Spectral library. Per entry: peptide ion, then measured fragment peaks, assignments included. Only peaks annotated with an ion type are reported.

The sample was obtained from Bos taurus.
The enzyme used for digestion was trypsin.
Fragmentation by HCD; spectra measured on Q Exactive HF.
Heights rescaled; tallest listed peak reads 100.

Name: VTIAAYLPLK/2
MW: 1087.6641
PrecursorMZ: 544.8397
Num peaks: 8
147.113 32 y1
173.128 100 a2
183.113 36 b2-H2O
201.123 84 b2
296.197 23 b3-H2O
357.250 85 y3
704.438 34 y6
775.476 45 y7
Match confidence: near certain